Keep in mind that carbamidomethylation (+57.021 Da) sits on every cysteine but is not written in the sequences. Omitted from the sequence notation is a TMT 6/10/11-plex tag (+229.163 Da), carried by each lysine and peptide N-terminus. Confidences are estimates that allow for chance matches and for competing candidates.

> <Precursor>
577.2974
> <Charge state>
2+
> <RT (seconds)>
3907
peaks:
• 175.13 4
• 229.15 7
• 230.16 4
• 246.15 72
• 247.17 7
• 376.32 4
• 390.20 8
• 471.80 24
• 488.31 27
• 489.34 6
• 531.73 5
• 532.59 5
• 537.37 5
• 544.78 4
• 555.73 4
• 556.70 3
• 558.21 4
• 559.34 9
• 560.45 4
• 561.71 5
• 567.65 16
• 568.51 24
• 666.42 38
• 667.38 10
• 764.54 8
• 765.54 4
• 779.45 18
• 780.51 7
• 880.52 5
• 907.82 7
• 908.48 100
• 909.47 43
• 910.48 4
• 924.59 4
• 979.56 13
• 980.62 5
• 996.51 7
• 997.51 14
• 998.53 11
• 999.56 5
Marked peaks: y1 175.13, y2-17 229.15, y2 246.15, b1 390.20, y4 488.31, y4 iso1 489.34, b2 537.37, precursor-18^2+ 568.51, b3 666.42, b3 iso1 667.38, y6 764.54, y6 iso1 765.54, b4 779.45, b4 iso1 780.51, a5 880.52, b5 908.48, b5 iso1 909.47, b6 979.56, b6 iso1 980.62
Proposed sequence: CFEIEAR (99%)
Modified residues: only the fixed ones
Elemental formula: C47[13C]4H81N12[15N]O15S
Precursor mass error: +0.2 ppm
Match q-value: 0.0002
Source protein: Malate dehydrogenase (Oxaloacetate decarboxylating) (Synpcc7942_1297, Q31NP2)
Location: 220-226
Protein's organism: Synechococcus elongatus
Order not shown by the fragments: none

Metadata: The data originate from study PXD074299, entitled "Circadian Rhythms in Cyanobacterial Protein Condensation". This sample is of Synechococcus elongatus PCC 7942 = FACHB-805 origin. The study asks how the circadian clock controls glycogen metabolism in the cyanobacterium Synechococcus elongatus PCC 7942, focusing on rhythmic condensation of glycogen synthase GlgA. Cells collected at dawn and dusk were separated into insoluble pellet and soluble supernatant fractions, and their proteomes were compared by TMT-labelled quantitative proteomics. Sample details: strain: PCC 7942; time: dawn; extract: soluble supernatant fraction. Digest: trypsin. The fragmentation method was CID, and the measurements were made on Orbitrap Fusion Lumos. Low-resolution MS/MS; allow 0.5 m/z on fragment masses.